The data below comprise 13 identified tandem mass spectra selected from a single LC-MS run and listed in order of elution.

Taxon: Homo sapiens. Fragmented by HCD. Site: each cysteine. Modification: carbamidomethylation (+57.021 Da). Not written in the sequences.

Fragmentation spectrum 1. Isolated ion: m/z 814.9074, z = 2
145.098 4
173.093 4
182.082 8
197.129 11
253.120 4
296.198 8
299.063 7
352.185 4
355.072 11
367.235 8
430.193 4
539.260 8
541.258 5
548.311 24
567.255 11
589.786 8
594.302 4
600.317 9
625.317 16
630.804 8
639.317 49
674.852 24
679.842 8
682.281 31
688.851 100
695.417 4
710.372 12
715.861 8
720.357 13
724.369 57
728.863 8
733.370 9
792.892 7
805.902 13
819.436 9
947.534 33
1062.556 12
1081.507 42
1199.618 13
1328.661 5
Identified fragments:
182.082  y1 +Y
253.120  y2 +A
352.185  y3 +V
548.311  y5 +PV
819.436  y7 +RD
947.534  y8 +K
1062.556  y9 +D
1199.618  y10 +H
600.317  y10++
1328.661  y11 +E
728.863  y12++ +Q
173.093  b2 +TA
430.193  b4 +QE
567.255  b5 +H
682.281  b6 +D
1081.507  b9 +KRD
541.258  b9++
589.786  b10++ +P
639.317  b11++ +V
688.851  b12++ +V
724.369  b13++ +A
720.357  y12-NH3++
630.804  b11-NH3++
679.842  b12-H2O++
715.861  b13-NH3++
145.098  a2
539.260  a5
805.902  parent-H2O++
197.129  internal PV
296.198  internal PVV
367.235  internal PVVA
Top hit: TAQEHDKRDPVVAY [99%]
Modified residues: none
Molecular formula: C70H109N21O24
Measured neutral mass: 1627.800 Da

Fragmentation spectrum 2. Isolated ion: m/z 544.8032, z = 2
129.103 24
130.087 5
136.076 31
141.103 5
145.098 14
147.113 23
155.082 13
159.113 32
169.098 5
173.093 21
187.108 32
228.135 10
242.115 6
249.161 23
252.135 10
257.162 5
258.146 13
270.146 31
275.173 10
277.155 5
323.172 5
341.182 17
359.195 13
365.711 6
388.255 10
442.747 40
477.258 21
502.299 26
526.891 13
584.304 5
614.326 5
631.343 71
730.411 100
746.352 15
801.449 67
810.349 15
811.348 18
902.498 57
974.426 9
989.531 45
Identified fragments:
147.113  y1 +K
275.173  y2 +Q
388.255  y3 +L
502.299  y4 +N
631.343  y5 +Q[Deamidated]
730.411  y6 +V
365.711  y6++
801.449  y7 +A
902.498  y8 +T
989.531  y9 +S
187.108  b2 +VS
359.195  b4 +TA
129.103  y1-H2O
130.087  y1-NH3
257.162  y2-H2O
258.146  y2-NH3
442.747  y8-H2O++
169.098  b2-H2O
270.146  b3-H2O
341.182  b4-H2O
159.113  a2
145.098  internal TA-CO
155.082  internal TA-H2O
173.093  internal TA
228.135  internal NL
Top hit: VSTAVQ[Deamidated]NLQK [85%]; alternatively VSTAVQN[Deamidated]LQK [15%]
Positional isomers that this scan does not fully resolve.
Modified residues: deamidation on Q6
Molecular formula: C46H81N13O17
Measured neutral mass: 1087.592 Da

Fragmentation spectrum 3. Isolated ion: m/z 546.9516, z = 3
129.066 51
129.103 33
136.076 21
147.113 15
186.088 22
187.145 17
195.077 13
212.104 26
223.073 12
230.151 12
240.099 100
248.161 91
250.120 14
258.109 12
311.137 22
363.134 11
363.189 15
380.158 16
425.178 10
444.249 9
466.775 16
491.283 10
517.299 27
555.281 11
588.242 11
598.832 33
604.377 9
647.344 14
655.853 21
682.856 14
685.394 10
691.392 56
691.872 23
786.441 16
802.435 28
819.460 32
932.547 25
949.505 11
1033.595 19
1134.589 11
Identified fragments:
147.113  y1 +K
248.161  y2 +T
363.189  y3 +D
491.283  y4 +K
819.460  y7 +QSL
932.547  y8 +I
466.775  y8++
1033.595  y9 +T
517.299  y9++
598.832  y10++ +Y
655.853  y11++ +N
258.109  b2 +EQ
129.103  y1-H2O
230.151  y2-H2O
802.435  y7-NH3
647.344  y11-NH3++
682.856  y12-NH3++
240.099  b2-H2O
311.137  b3-H2O
425.178  b4-H2O
588.242  b5-H2O
186.088  internal AN
444.249  internal SLKD
136.076  Imm-Y
Top hit: EQANYTIQSLKDTK [99%]
Modified residues: none
Molecular formula: C70H115N19O26
Measured neutral mass: 1637.833 Da

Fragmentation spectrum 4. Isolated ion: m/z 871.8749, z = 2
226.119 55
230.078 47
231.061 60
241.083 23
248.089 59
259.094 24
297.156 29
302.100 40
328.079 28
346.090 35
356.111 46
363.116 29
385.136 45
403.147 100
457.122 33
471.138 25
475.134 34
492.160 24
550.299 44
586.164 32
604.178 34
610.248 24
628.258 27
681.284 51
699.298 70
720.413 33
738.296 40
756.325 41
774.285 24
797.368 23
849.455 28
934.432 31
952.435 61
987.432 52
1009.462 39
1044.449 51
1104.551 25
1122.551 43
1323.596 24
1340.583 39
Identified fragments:
248.089  y2 +ND
363.116  y3 +D
492.160  y4 +E
987.432  y9
1044.449  y10 +G
302.100  b3 +N[Deamidated]GE
403.147  b4 +T
628.258  b6 +PQ
699.298  b7 +A
756.325  b8 +G
952.435  b10 +PV
1009.462  b11 +G
1122.551  b12 +I
230.078  y2-H2O
231.061  y2-NH3
346.090  y3-NH3
475.134  y4-NH3
604.178  y5-NH3
774.285  y7-NH3
385.136  b4-H2O
610.248  b6-H2O
681.284  b7-H2O
934.432  b10-H2O
226.119  internal PQ
241.083  internal EE-H2O
259.094  internal EE
297.156  internal PQA
550.299  internal PQAGPV
Top hit: N[Deamidated]GETPQAGPVGIEEDND [99%]
Modified residues: deamidation on N1
Molecular formula: C70H107N19O33
Measured neutral mass: 1741.735 Da

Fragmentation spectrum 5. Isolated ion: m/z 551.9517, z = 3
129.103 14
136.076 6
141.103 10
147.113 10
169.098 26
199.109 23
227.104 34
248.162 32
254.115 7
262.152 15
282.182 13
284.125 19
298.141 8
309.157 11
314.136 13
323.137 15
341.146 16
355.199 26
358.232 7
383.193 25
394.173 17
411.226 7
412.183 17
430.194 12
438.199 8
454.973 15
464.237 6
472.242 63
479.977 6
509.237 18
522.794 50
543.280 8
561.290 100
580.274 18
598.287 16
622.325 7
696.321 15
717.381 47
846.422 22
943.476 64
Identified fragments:
147.113  y1 +K
248.162  y2 +T
464.237  y4 +TD
561.290  y5 +P
717.381  y7 +GV
846.422  y8 +E
943.476  y9 +P
472.242  y9++
430.194  b5
598.287  b7 +PA
129.103  y1-H2O
543.280  y5-H2O
254.115  b3-H2O
341.146  b4-H2O
412.183  b5-H2O
509.237  b6-H2O
580.274  b7-H2O
141.103  internal AP-CO
169.098  internal AP
199.109  internal PT
227.104  internal PE
282.182  internal PAI
284.125  internal PEG
314.136  internal PTD
355.199  internal GVPT
383.193  internal PEGV
411.226  internal AIPE
Top hit: EAASAPAIPEGVPTDTK [99%]
Modified residues: none
Molecular formula: C71H116N18O27
Measured neutral mass: 1652.833 Da

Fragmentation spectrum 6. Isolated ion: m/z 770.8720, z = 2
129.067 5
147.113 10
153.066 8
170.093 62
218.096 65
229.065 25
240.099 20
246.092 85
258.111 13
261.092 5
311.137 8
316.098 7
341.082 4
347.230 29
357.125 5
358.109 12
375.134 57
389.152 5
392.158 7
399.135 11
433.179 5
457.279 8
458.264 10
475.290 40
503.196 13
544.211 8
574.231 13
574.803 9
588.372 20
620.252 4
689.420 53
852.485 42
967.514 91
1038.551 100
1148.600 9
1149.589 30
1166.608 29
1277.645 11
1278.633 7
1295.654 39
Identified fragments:
147.113  y1 +K
347.230  y3 +SL
475.290  y4 +Q
588.372  y5 +I
689.420  y6 +T
852.485  y7 +Y
967.514  y8 +N[Deamidated]
1038.551  y9 +A
1166.608  y10 +Q
1295.654  y11 +E
246.092  b2 +NM
375.134  b3 +E
503.196  b4 +Q
574.231  b5 +A
457.279  y4-H2O
458.264  y4-NH3
1148.600  y10-H2O
1149.589  y10-NH3
574.803  y10-H2O++
1277.645  y11-H2O
1278.633  y11-NH3
229.065  b2-NH3
357.125  b3-H2O
358.109  b3-NH3
218.096  a2
240.099  internal EQ-H2O
258.111  internal EQ
261.092  internal ME
389.152  internal MEQ
Top hit: NMEQAN[Deamidated]YTIQSLK [99%]
Modified residues: deamidation on N6
Molecular formula: C65H105N17O24S
Measured neutral mass: 1539.729 Da

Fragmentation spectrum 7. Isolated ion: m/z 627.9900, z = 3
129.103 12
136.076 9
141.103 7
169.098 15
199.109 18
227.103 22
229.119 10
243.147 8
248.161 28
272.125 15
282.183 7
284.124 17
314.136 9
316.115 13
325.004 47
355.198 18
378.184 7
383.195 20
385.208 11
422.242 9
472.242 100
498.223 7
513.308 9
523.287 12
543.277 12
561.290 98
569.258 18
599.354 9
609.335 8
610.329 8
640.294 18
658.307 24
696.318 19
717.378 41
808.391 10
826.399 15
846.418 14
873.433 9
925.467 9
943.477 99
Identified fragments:
248.161  y2 +TK
561.290  y5 +PTD
717.378  y7 +GV
846.418  y8 +E
943.477  y9 +P
472.242  y9++
229.119  b2 +LD
658.307  b7
826.399  b9 +PA
129.103  y1-H2O
543.277  y5-H2O
925.467  y9-H2O
569.258  b6-H2O
640.294  b7-H2O
808.391  b9-H2O
141.103  internal AP-CO
169.098  internal AP
199.109  internal PT
227.103  internal PE
272.125  internal EAA
282.183  internal PAI
284.124  internal PEG
314.136  internal PTD
316.115  internal DEA
355.198  internal GVPT
383.195  internal PEGV
Top hit: LDEAASAPAIPEGVPTDTK [90%]
Modified residues: none
Molecular formula: C81H132N20O31
Measured neutral mass: 1880.948 Da

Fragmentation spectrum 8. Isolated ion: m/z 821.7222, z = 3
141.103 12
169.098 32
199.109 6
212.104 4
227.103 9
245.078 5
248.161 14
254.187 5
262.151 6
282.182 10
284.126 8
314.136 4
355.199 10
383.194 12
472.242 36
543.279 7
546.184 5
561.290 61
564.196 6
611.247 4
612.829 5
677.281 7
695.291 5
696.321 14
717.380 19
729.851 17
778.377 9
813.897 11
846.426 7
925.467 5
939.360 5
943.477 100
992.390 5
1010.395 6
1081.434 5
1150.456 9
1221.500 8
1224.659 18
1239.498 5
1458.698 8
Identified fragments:
248.161  y2 +TK
561.290  y5 +PTD
717.380  y7 +GV
846.426  y8 +E
943.477  y9 +P
472.242  y9++
1224.659  y12 +PAI
612.829  y12++
245.078  b2 +ED
695.291  b6
939.360  b8 +DE
1010.395  b9 +A
1081.434  b10 +A
1239.498  b12 +SA
543.279  y5-H2O
925.467  y9-H2O
564.196  b5-H2O
677.281  b6-H2O
992.390  b9-H2O
1150.456  b11-H2O
1221.500  b12-H2O
141.103  internal AP-CO
169.098  internal AP
199.109  internal PT
227.103  internal PE
282.182  internal PAI
284.126  internal PEG
314.136  internal PTD
355.199  internal GVPT
383.194  internal PEGV
Top hit: EDSSYLDEAASAPAIPEGVPTDTK [90%]
Modified residues: none
Molecular formula: C105H163N25O43
Measured neutral mass: 2462.145 Da

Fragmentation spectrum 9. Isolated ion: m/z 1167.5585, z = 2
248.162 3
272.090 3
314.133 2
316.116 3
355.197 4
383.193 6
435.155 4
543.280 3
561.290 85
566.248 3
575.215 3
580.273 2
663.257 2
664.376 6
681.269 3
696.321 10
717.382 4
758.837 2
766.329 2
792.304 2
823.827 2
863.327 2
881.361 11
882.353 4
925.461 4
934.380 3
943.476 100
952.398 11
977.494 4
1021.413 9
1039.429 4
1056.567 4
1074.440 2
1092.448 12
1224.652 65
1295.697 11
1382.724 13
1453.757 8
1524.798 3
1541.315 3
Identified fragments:
248.162  y2 +TK
561.290  y5 +PTD
717.382  y7 +GV
943.476  y9 +PE
1056.567  y10 +I
1224.652  y12 +PA
1295.697  y13 +A
1382.724  y14 +S
1453.757  y15 +A
1524.798  y16 +A
566.248  b5
681.269  b6 +D
881.361  b8 +EA
952.398  b9 +A
1039.429  b10 +S
543.280  y5-H2O
925.461  y9-H2O
272.090  b3-H2O
435.155  b4-H2O
663.257  b6-H2O
792.304  b7-H2O
934.380  b9-H2O
1021.413  b10-H2O
1092.448  b11-H2O
314.133  internal PTD
316.116  internal DEA
355.197  internal GVPT
383.193  internal PEGV
Top hit: DSSYLDEAASAPAIPEGVPTDTK [99%]
Modified residues: none
Molecular formula: C100H156N24O40
Measured neutral mass: 2333.102 Da

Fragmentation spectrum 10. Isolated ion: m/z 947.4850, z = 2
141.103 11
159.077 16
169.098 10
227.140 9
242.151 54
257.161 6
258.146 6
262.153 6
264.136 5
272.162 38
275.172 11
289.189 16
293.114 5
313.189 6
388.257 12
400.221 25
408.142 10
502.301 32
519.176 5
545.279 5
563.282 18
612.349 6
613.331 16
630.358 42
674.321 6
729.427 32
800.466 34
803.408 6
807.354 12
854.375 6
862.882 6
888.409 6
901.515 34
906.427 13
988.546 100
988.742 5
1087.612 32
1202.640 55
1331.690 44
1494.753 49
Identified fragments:
275.172  y2 +QK
388.257  y3 +L
502.301  y4 +N
630.358  y5 +Q
729.427  y6 +V
800.466  y7 +A
901.515  y8 +T
988.546  y9 +S
1087.612  y10 +V
1202.640  y11 +D
1331.690  y12 +E
1494.753  y13 +Y
159.077  b2 +SA
272.162  b3 +L
400.221  b4 +Q
563.282  b5 +Y
807.354  b7 +ED
906.427  b8 +V
257.161  y2-H2O
258.146  y2-NH3
613.331  y5-NH3
545.279  b5-H2O
674.321  b6-H2O
888.409  b8-H2O
242.151  internal LQ
293.114  internal YE
313.189  internal ALQ
408.142  internal YED
Top hit: SALQYEDVSTAVQNLQK [99%]
Modified residues: none
Molecular formula: C81H132N22O30
Measured neutral mass: 1892.955 Da

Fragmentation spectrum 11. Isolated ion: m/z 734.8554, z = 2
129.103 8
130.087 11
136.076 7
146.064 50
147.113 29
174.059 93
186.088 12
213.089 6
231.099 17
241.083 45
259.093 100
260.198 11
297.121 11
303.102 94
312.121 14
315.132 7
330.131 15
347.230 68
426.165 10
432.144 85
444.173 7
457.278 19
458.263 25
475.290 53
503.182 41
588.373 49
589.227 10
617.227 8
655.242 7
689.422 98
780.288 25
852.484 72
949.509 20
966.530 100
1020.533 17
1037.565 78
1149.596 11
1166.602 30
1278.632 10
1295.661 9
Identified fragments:
147.113  y1 +K
260.198  y2 +L
347.230  y3 +S
475.290  y4 +Q
588.373  y5 +I
689.422  y6 +T
852.484  y7 +Y
966.530  y8 +N
1037.565  y9 +A
129.103  y1-H2O
130.087  y1-NH3
457.278  y4-H2O
458.263  y4-NH3
949.509  y8-NH3
1020.533  y9-NH3
186.088  internal AN
136.076  Imm-Y
Top hit: [Carbamyl]-MEQANYTIQSLK [90%]
Modified residues: carbamylation on the N-terminus
Molecular formula: C62H101N17O22S
Measured neutral mass: 1467.696 Da

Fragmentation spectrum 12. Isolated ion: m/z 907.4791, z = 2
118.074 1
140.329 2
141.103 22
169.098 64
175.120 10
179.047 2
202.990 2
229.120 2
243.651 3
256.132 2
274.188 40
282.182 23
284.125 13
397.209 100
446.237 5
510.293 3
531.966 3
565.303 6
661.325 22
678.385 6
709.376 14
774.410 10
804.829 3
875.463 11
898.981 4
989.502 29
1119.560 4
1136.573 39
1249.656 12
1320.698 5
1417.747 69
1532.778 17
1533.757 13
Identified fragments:
175.120  y1 +R
274.188  y2 +V
446.237  y4 +GD
661.325  y6 +SQ
774.410  y7 +I
875.463  y8 +T
989.502  y9 +N
1136.573  y10 +F
1249.656  y11 +L
1320.698  y12 +A
1417.747  y13 +P
709.376  y13++
1532.778  y14 +D
169.098  b2 +PA
282.182  b3 +I
397.209  b4 +D
565.303  b6 +PA
678.385  b7 +L
141.103  a2
229.120  internal ID
284.125  internal DPA
Top hit: PAIDPALFNTISQGDVR [99%]
Modified residues: none
Molecular formula: C80H128N22O26
Measured neutral mass: 1812.944 Da

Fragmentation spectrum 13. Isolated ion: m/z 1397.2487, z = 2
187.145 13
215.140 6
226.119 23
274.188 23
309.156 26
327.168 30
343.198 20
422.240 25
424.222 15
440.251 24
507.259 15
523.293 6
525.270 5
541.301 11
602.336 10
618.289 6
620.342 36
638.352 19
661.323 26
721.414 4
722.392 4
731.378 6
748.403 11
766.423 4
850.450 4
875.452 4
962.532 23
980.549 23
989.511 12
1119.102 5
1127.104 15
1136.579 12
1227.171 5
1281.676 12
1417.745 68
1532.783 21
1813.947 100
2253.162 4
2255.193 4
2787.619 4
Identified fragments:
274.188  y2 +VR
661.323  y6
875.452  y8 +TI
989.511  y9 +N
1136.579  y10 +F
1417.745  y13 +PAL
1532.783  y14 +D
1813.947  y17 +PAI
2253.162  y21
1127.104  y21++
215.140  b2 +TI
343.198  b3 +Q
440.251  b4 +P
541.301  b5 +T
638.352  b6 +P
766.423  b7 +Q
980.549  b9 +TI
850.450  y16-NH3++
1281.676  y24-NH3++
422.240  b4-H2O
523.293  b5-H2O
620.342  b6-H2O
748.403  b7-H2O
962.532  b9-H2O
187.145  a2
226.119  internal QP
309.156  internal QPT-H2O
327.168  internal QPT
424.222  internal QPTP
525.270  internal PTPQT
Top hit: TIQPTPQTIPAIDPALFNTISQGDVR [99%]
Modified residues: none
Molecular formula: C124H201N33O40
Measured neutral mass: 2792.483 Da